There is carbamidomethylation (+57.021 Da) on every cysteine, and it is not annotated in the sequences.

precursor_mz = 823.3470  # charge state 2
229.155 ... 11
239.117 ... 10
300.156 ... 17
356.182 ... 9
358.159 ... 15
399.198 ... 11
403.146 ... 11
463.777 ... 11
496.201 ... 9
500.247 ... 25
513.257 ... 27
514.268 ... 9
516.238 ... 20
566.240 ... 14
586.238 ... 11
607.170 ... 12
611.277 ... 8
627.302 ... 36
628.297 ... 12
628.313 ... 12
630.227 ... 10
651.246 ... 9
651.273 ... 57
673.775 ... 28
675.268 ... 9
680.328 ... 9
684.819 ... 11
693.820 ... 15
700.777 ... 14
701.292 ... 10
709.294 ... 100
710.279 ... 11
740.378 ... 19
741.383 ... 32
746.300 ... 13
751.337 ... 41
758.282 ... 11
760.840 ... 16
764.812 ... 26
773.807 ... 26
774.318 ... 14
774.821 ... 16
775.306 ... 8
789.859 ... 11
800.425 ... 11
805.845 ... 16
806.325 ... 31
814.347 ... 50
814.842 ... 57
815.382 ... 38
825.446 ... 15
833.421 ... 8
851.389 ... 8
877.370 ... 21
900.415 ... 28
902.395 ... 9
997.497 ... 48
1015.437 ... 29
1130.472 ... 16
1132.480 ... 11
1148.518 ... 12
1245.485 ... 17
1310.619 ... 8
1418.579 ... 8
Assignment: VEATDDDCLNSNHR
ID confidence: 0.99
Modifications: only the fixed ones; Error: -0.2 ppm; Order not shown by the fragments: S11-R14
Explained peaks: 300.16 b3 | 403.15 internal ATDD | 513.26 y4 | 516.24 b5 | 627.30 y5 | 673.78 y11^2 | 700.78 y12-17^2 | 709.29 y12^2 | 740.38 y6 | 764.81 y13-18^2 | 773.81 y13^2 | 814.35 parent-18^2 | 814.84 parent-17^2 | 900.42 y7 | 1015.44 y8 | 1130.47 y9 | 1245.49 y10

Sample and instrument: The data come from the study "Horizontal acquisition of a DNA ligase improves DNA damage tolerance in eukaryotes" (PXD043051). The sample comes from Adineta vaga. Sample details: material: whole animal soluble protein extract. Digestion protease: trypsin. Spectra from timsTOF Pro.